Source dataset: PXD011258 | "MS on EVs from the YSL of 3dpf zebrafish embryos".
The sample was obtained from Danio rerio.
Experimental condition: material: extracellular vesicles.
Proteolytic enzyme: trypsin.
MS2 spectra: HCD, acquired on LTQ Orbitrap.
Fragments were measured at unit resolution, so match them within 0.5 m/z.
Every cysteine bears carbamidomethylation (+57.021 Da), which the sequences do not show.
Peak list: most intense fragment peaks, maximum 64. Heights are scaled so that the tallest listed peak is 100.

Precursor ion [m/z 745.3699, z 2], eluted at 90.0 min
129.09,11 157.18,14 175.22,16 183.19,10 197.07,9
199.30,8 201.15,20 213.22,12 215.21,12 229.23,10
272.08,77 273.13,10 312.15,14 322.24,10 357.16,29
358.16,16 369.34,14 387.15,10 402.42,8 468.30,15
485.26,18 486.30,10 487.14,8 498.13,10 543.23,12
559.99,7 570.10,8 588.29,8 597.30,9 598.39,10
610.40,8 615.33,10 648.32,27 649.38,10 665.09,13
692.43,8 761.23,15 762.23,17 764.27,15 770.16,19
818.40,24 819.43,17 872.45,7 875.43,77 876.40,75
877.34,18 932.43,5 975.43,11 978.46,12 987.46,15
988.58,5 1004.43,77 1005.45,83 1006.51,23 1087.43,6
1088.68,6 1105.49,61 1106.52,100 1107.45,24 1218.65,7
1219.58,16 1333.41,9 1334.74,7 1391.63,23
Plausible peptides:
1) VGDLTEGGIYYFR, probability 0.99
Cleavages seen: 10 of 12
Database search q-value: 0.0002
Precursor neutral mass: 1488.725 Da
Order not fixed by the main ion series: V1-D3
Fragment matches: 129.09 = a2, 157.18 = b2 or y1-H2O, 175.22 = y1, 272.08 = b3, 322.24 = y2, 357.16 = a4, 468.30 = b5-H2O, 485.26 = y3, 597.30 = b6-H2O, 615.33 = b6, 648.32 = y4, 649.38 = y4 M+1, 761.23 = y5, 818.40 = y6, 875.43 = y7, 987.46 = b10-H2O or y8-NH3, 1004.43 = y8, 1005.45 = b10, 1006.51 = b10 M+1, 1087.43 = y9-H2O, 1105.49 = y9, 1218.65 = y10